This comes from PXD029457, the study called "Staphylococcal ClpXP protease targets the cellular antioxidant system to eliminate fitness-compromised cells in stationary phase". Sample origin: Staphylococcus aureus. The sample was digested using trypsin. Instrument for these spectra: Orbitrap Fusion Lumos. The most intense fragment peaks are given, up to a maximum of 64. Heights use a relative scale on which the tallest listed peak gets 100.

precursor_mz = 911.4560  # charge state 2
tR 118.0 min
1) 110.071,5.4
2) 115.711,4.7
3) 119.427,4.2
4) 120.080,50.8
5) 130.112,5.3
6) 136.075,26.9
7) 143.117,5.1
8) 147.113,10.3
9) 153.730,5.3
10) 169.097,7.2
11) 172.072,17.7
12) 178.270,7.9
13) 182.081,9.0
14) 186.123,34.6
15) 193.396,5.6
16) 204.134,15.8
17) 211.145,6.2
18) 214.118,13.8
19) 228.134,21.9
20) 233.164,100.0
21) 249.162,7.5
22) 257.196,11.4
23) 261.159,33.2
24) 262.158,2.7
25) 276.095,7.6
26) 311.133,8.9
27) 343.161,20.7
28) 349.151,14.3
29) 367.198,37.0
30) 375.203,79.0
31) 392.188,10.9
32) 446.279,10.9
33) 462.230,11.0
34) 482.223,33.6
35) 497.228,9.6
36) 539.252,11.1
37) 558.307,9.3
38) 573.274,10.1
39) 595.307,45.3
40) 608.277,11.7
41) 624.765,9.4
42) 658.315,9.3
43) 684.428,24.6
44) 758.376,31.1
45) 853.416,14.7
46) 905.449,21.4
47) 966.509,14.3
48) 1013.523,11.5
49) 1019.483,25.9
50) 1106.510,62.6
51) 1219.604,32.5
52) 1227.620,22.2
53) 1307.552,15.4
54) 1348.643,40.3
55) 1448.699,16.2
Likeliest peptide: FINVELSNFYLDYGK, very strong
Matched intensity: 72%; Cleavages seen: 13 of 14; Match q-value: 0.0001; Observed mass: 1820.897 Da; Cleavage: one end was not made by the enzyme; Stretches of unproven order: F1-I2
Annotation:
y1+ 147.113
y2+ 204.134
y3+ 367.198
y4+ 482.223
y5+ 595.307
y6+ 758.376
y7+ 905.449
y8+ 1019.483
y9+ 1106.510
y10+ 1219.604
y11+ 1348.643
b2+ 261.159
b3+ 375.203
b10+ 1227.620
y2-H2O+ 186.123
a2+ 233.164
internal NV 214.118
internal IN 228.134
internal NVE 343.161
internal SNF 349.151
internal FYLD 539.252
F immonium 120.080
Y immonium 136.075